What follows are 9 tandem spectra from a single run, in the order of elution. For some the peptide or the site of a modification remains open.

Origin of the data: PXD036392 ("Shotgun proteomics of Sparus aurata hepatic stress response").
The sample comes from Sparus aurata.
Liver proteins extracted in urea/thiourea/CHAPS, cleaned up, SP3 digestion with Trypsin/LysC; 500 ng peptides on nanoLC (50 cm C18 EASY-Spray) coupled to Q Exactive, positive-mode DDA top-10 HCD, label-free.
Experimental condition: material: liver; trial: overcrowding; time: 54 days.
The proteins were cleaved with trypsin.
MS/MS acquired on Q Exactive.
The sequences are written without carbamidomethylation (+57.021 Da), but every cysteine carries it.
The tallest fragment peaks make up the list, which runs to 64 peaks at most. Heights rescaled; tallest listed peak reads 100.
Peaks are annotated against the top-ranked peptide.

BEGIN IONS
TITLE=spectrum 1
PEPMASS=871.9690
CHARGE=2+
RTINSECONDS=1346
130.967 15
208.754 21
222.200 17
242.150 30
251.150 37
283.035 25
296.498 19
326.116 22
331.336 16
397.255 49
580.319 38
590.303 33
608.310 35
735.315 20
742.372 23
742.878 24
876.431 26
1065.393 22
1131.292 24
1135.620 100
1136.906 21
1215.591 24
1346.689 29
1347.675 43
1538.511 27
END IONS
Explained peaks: y(3) = 397.255 | y(10) = 1135.620 | b(2) = 242.150 | b(5) = 608.310 | b(12) = 1346.689 | b(13)^2 = 742.372 | y(13)-NH3^2 = 742.878 | b(5)-H2O = 590.303 | b(11)-H2O = 1215.591 | a(5) = 580.319 | int(IH) = 251.150
Candidate peptides:
#1 LQQTHPQNASQIHLK: 0.90
Taxon: Sparus aurata

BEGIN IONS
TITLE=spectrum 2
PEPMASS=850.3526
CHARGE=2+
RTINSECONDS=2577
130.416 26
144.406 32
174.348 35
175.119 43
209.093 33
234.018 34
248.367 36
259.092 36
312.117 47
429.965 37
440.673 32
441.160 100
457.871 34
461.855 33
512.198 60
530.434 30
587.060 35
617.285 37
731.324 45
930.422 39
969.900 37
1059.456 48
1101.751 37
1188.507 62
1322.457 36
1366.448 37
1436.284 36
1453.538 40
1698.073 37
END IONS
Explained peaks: y(1) = 175.119 | y(5) = 617.285 | y(6) = 731.324 | y(8) = 930.422 | y(9) = 1059.456 | y(10) = 1188.507 | b(3) = 312.117 | b(4) = 441.160 | b(5) = 512.198 | int(EE) = 259.092
Candidate peptides:
#1 [-17.0265]-QAEEAEEQANSHMSR: 0.99
Taxon: Sparus aurata

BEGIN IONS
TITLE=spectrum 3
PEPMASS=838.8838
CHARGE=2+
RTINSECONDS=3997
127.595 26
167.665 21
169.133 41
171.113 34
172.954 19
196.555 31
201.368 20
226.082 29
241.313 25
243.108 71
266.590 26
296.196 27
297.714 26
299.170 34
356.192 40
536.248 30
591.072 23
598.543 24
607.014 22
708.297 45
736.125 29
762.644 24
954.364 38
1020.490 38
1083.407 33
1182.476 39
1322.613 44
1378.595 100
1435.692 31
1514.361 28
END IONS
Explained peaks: y(4) = 536.248 | y(6) = 708.297 | y(8) = 954.364 | y(9) = 1083.407 | y(10) = 1182.476 | y(12) = 1378.595 | b(2) = 171.113 | b(3) = 299.170 | int(PVV) = 296.196
Candidate peptides:
#1 VAQPVVEMDGDEMTR: 0.99
Taxon: Sparus aurata

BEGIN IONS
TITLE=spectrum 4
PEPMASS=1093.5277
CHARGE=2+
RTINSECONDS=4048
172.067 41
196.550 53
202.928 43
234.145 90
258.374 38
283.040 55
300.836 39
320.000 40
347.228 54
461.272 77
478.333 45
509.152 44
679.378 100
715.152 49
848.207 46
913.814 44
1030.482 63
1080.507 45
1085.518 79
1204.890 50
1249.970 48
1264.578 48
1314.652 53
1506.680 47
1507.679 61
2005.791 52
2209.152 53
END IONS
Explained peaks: y(2) = 234.145 | y(3) = 347.228 | y(4) = 461.272 | y(6) = 679.378 | y(9) = 1085.518 | b(9) = 1030.482 | b(11) = 1264.578 | b(13) = 1507.679
Candidate peptides:
#1 KDTVENSQQAYQDAFNISK: 0.90
Taxon: Sparus aurata

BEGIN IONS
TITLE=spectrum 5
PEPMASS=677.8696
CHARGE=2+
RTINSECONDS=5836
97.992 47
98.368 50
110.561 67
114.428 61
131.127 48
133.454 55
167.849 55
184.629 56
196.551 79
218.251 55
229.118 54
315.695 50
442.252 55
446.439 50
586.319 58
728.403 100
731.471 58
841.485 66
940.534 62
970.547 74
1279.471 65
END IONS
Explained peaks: y(7) = 728.403 | y(8) = 841.485 | y(9) = 970.547 | b(2) = 229.118
Candidate peptides:
#1 IDVGEIGPQALSR: 0.90

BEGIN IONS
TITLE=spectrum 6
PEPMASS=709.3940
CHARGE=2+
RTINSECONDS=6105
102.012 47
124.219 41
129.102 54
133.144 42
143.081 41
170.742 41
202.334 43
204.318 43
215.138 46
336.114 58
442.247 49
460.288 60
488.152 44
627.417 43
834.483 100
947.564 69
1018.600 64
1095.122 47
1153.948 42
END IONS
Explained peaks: y(4) = 460.288 | y(7) = 834.483 | y(8) = 947.564 | y(9) = 1018.600 | b(2) = 143.081
Candidate peptides:
#1 AAEQAIFQVVVSR: 0.90
Taxon: Sparus aurata

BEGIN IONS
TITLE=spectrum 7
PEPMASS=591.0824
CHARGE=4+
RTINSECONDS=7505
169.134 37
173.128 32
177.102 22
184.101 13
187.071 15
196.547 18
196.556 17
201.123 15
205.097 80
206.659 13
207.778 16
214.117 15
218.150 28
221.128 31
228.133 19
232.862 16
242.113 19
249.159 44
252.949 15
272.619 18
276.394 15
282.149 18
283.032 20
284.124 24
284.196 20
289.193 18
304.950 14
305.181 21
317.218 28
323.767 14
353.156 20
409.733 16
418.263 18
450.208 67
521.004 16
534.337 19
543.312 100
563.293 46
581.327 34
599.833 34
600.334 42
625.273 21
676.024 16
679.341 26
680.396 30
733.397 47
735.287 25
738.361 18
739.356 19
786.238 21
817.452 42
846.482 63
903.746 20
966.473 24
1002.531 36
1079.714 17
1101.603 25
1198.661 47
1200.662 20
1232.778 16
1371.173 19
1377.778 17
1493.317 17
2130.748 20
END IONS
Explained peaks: y(2) = 218.150 | y(3) = 305.181 | y(4) = 418.263 | y(5) = 581.327 | y(6) = 680.396 | y(7) = 817.452 | y(9) = 1002.531 | y(10) = 1101.603 | y(11) = 1198.661 | y(11)^2 = 599.833 | b(2) = 205.097 | y(2)-NH3 = 201.123 | a(2) = 177.102 | int(PSG) = 242.113 | int(ILG) = 284.196 | int(SGAH) = 353.156 | int(PSGAH) = 450.208 | int(PSGAHI) = 563.293 | y(11)^2 13C = 600.334
Candidate peptides:
#1 FGLPSGAHILGLPVGQHVYLSAK: 0.90
Taxon: Sparus aurata

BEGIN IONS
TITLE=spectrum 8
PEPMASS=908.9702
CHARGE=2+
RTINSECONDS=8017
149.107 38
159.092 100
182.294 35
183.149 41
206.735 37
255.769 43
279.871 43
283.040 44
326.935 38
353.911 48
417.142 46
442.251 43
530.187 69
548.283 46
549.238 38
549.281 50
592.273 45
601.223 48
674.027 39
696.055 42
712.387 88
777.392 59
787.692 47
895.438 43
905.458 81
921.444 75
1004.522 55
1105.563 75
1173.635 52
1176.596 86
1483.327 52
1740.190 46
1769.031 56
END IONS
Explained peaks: y(5) = 548.283 | y(9) = 921.444 | y(11) = 1105.563 | y(12) = 1176.596 | imm W = 159.092
Candidate peptides:
#1 GLNWGIAAISNATWSGAK: 0.60
#2 other: 0.40

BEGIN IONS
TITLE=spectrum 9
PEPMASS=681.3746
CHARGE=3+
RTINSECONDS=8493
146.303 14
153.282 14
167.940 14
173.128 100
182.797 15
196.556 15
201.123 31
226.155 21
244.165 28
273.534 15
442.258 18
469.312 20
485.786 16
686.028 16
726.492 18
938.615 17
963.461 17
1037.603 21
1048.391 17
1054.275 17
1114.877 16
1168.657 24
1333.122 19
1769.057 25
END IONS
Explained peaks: y(2) = 244.165 | y(4) = 469.312 | y(9) = 1037.603 | y(10) = 1168.657 | b(2) = 201.123 | y(2)-H2O = 226.155 | a(2) = 173.128
Candidate peptides:
#1 SLAEFVNIMNNLNLPKPK: 0.90
Taxon: Sparus aurata